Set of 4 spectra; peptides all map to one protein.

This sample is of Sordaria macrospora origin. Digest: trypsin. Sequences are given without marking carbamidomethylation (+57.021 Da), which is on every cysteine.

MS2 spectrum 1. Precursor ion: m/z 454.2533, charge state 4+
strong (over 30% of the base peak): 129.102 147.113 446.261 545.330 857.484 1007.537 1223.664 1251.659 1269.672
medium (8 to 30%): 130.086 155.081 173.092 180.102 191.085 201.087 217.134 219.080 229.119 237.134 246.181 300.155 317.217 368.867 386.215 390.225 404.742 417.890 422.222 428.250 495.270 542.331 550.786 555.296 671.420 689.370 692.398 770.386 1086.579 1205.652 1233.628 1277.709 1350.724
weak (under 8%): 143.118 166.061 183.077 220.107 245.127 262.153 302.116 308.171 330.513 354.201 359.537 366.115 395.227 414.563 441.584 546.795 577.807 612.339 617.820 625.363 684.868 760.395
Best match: EANKNRKPSPFVEAVK (99%)
Marked peaks: 1251.659 (b(11)-H2O), 446.261 (y(4)), 545.330 (y(5)), 147.113 (y(1)), 129.102 (y(1)-H2O), 1269.672 (b(11)), 1007.537 (b(9)-H2O), 428.250 (y(4)-H2O), 130.086 (y(1)-NH3), 317.217 (y(3)), 246.181 (y(2)), 692.398 (y(6)), 300.155 (int. VEA), 1350.724 (b(12)-H2O), 201.087 (b(2)), 217.134 (int. PF-CO), 229.119 (int. VE), 173.092 (a(2)), 684.868 (b(12)++), 183.077 (b(2)-H2O), 245.127 (int. PF), 395.227 (y(7)++)

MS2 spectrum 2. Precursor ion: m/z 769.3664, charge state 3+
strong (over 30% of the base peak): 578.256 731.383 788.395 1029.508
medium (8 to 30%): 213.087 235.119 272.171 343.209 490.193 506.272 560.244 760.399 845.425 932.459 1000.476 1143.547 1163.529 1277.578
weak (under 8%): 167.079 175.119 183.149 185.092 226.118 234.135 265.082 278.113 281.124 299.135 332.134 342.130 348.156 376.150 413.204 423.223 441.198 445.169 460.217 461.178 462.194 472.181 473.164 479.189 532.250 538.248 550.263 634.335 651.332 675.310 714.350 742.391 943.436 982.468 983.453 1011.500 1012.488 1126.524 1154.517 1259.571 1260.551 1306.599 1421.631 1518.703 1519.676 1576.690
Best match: HPDEVPIPDYNPSNPQYAPR (99%)
Marked peaks: 1029.508 (y(9)), 731.383 (y(6)), 788.395 (b(7)), 578.256 (b(5)), 490.193 (int. PDYN), 845.425 (y(7)), 213.087 (int. PD), 932.459 (y(8)), 1143.547 (y(10)), 235.119 (b(2)), 1277.578 (b(11)), 1000.476 (b(9)), 272.171 (y(2)), 1163.529 (b(10)), 506.272 (y(4)), 343.209 (y(3)), 560.244 (b(5)-H2O), 760.399 (a(7)), 376.150 (int. PDY), 332.134 (b(3)-H2O), 185.092 (int. PS), 441.198 (int. PDEV), 299.135 (int. NPS), 281.124 (int. NPS-H2O), 550.263 (a(5)), 675.310 (b(6)), 982.468 (b(9)-H2O), 634.335 (y(5)), 226.118 (int. PQ), 1012.488 (y(9)-NH3), 479.189 (b(4)), 1259.571 (b(11)-H2O), 1518.703 (y(13)), 1421.631 (y(12)), 1260.551 (b(11)-NH3), 651.332 (int. PDEVPI), 1011.500 (y(9)-H2O), 342.130 (int. PDE), 175.119 (y(1)), 278.113 (int. YN), 461.178 (b(4)-H2O), 460.217 (int. PQYA), 538.248 (int. PDEVP), 423.223 (int. PIPD), 714.350 (y(6)-NH3), 1126.524 (y(10)-NH3)

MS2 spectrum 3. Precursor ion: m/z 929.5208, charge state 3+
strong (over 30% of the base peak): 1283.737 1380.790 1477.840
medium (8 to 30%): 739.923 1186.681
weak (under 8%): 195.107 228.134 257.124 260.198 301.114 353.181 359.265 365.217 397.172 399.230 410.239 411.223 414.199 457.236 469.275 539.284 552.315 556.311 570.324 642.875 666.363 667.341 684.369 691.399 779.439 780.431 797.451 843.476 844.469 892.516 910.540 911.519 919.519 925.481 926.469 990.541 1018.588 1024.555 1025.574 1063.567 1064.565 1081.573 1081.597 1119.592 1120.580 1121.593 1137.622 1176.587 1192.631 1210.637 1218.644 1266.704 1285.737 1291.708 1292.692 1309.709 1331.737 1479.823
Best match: QVTVQQILNGEVPPPPAVNGLFEVLK (99%)
Marked peaks: 1477.840 (y(14)), 1283.737 (y(12)), 1380.790 (y(13)), 1186.681 (y(11)), 797.451 (b(7)), 780.431 (b(7)-NH3), 684.369 (b(6)), 1210.637 (b(11)), 667.341 (b(6)-NH3), 779.439 (b(7)-H2O), 910.540 (b(8)), 260.198 (y(2)), 1309.709 (b(12)), 1192.631 (b(11)-H2O), 919.519 (y(8)), 1292.692 (b(12)-NH3), 228.134 (b(2)), 1064.565 (b(10)-NH3), 301.114 (int. NGE), 556.311 (b(5)), 1291.708 (b(12)-H2O), 666.363 (b(6)-H2O), 411.223 (b(4)-NH3), 257.124 (int. QQ), 1081.597 (b(10)), 892.516 (b(8)-H2O), 539.284 (b(5)-NH3), 1266.704 (y(12)-NH3), 457.236 (int. TVQQ), 1018.588 (y(9)), 552.315 (int. PAVNGL), 469.275 (int. VQQI), 359.265 (y(3)), 410.239 (b(4)-H2O), 844.469 (y(16)-H2O++), 414.199 (int. LNGE), 365.217 (int. PPAV)

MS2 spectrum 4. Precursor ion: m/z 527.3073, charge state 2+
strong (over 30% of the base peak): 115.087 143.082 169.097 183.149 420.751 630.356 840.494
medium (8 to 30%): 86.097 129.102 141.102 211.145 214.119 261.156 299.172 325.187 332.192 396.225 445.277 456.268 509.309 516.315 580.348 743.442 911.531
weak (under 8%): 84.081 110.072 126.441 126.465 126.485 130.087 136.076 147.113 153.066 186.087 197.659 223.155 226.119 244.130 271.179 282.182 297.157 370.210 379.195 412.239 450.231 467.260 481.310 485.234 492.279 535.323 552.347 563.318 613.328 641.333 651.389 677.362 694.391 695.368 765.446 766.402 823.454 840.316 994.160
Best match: AAAPINALANK (99%)
Marked peaks: 143.082 (b(2)), 630.356 (y(6)), 840.494 (y(8)), 183.149 (int. PI-CO), 420.751 (y(8)++), 115.087 (a(2)), 169.097 (int. AP), 743.442 (y(7)), 214.119 (b(3)), 211.145 (int. PI), 396.225 (int. APIN), 332.192 (y(3)), 325.187 (int. PIN), 129.102 (y(1)-H2O), 516.315 (y(5)), 261.156 (y(2)), 86.097 (L/I immonium), 445.277 (y(4)), 911.531 (y(9)), 299.172 (int. INA), 141.102 (int. AP-CO), 456.268 (y(9)++), 580.348 (int. PINALA), 509.309 (int. PINAL), 147.113 (y(1)), 370.210 (int. NALA), 130.087 (y(1)-NH3), 84.081 (K-NH3 immonium), 613.328 (y(6)-NH3), 282.182 (int. API), 186.087 (int. NA), 244.130 (y(2)-NH3), 412.239 (y(8)-NH3++)

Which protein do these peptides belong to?
Ysc84 actin-binding domain-containing protein (SMACR_08560, A0A8S9A4L9).

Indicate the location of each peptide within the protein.
HPDEVPIPDYNPSNPQYAPR (33-52), AAAPINALANK (100-110), EANKNRKPSPFVEAVK (339-354), QVTVQQILNGEVPPPPAVNGLFEVLK (391-416).

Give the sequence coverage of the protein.
73 of 722 residues (10%).